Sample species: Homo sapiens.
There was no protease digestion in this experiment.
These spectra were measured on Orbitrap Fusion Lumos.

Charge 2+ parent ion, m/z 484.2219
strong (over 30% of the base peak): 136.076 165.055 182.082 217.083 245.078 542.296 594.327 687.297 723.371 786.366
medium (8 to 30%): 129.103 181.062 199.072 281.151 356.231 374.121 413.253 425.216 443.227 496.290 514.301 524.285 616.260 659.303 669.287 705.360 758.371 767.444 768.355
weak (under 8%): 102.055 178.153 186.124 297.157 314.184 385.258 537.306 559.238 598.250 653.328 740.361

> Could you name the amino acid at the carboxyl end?
Y, tyrosine.

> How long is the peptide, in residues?
Residues: 9.

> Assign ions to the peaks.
[(182.082, "y1"), (281.151, "y2"), (537.306, "y5"), (594.327, "y6"), (723.371, "y7"), (245.078, "b2"), (374.121, "b3"), (559.238, "b5"), (616.260, "b6"), (687.297, "b7"), (786.366, "b8"), (705.360, "y7-H2O"), (598.250, "b6-H2O"), (669.287, "b7-H2O"), (768.355, "b8-H2O"), (217.083, "a2"), (659.303, "a7"), (758.371, "a8"), (186.124, "internal-GK"), (314.184, "internal-GKGA"), (356.231, "internal-KGAV"), (102.055, "imm. E"), (136.076, "imm. Y")]

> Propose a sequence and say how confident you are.
  DEEGKGAVY, probability 99%

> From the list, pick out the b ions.
b2, b3, b5, b6, b7 and b8.

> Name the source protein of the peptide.
Proteasome subunit beta type-1 (PSMB1, P20618), residues 142 to 150.

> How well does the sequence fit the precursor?
The mass error is -0.2 ppm, as the calculated m/z is 484.2220.

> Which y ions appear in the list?
y1, y2, y5, y6 and y7.